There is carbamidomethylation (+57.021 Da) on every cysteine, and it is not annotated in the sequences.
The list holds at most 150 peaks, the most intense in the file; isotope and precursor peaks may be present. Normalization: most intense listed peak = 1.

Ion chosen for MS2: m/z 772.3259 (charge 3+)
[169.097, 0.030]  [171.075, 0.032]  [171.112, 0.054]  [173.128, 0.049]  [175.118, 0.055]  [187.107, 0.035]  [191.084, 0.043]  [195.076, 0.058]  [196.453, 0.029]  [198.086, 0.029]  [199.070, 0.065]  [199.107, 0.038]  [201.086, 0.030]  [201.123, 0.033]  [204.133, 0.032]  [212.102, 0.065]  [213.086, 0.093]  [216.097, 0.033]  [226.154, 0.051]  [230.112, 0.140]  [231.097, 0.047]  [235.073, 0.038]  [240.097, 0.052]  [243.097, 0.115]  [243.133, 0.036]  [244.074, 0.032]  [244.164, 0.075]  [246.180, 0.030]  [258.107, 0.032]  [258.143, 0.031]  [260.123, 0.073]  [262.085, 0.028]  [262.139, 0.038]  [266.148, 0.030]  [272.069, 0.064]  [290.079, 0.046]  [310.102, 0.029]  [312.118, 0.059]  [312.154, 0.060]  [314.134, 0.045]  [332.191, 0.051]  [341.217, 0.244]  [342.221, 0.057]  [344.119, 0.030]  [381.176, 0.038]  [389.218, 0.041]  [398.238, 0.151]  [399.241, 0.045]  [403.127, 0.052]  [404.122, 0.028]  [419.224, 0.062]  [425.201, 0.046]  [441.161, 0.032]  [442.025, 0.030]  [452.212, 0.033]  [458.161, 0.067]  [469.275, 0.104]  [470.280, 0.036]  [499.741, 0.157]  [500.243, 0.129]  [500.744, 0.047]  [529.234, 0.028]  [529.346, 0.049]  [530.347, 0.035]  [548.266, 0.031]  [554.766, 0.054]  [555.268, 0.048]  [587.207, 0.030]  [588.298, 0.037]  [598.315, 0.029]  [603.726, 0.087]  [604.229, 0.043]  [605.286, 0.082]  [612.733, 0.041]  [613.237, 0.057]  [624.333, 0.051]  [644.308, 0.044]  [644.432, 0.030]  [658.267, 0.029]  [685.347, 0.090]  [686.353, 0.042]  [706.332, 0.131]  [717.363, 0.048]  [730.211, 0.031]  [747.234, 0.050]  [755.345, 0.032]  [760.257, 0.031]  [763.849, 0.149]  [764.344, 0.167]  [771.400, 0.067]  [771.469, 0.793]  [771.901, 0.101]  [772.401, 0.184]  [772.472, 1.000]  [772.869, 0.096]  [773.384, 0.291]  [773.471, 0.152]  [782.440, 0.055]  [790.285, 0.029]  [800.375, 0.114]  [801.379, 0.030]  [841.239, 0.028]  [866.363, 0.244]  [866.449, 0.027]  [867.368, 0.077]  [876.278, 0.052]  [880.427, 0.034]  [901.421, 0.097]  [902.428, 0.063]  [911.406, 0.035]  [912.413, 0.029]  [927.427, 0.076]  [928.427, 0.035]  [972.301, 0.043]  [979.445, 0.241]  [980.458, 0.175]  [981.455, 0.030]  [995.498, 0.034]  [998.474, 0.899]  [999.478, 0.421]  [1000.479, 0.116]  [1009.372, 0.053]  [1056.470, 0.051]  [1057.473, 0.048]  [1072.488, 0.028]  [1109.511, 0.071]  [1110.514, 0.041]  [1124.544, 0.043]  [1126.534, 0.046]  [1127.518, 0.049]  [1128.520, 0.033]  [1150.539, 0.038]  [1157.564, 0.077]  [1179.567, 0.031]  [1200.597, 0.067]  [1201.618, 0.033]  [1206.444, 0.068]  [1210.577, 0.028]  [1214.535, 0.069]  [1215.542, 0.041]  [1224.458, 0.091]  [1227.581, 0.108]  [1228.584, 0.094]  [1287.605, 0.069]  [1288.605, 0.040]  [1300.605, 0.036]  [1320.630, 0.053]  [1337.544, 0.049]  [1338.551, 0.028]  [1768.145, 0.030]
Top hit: [Acetyl]-AECENNNDVTQPTDSEAGPPK, probability 99%
Molecular formula: C92H143N27O41S; Theoretical neutral mass: 2313.9655 Da; Precursor mass error: -4.2 ppm; Intensity explained: 34%; Bond coverage: 14 of 20; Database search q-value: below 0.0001; Source protein: Immunoglobulin (CD79A) binding protein 1 (IGBP1C, A0A671VTM0); Residues: 2-22
Ion assignments:
244.164 y2
341.217 y3
171.112 y3(2+)
398.238 y4
469.275 y5
598.315 y6
685.347 y7
800.375 y8
901.421 y9
998.474 y10
499.741 y10(2+)
1126.534 y11
1227.581 y12
243.097 b2
403.127 b3
760.257 b6
226.154 y2-H2O
1109.511 y11-NH3
554.766 y11-H2O(2+)
605.286 y12-H2O(2+)
972.301 b8-NH3
240.097 internal EAG-H2O
258.107 internal EAG
314.134 internal PTD
344.119 internal NND
404.122 internal CEN
458.161 internal NNND
342.221 y3+i
399.241 y4+i
470.280 y5+i
500.243 y10(2+)+i
500.744 y10(2+)+2i
555.268 y11-H2O(2+)+i
686.353 y7+i
801.379 y8+i
902.428 y9+i
999.478 y10+i
1000.479 y10+2i
1110.514 y11-NH3+i
1228.584 y12+i

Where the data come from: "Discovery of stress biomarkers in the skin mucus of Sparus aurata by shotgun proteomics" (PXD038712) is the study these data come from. Biological source: Sparus aurata. Experimental condition: material: skin mucus; treatment: hypoxia. Protease for the digest: trypsin. Instrument = Q Exactive.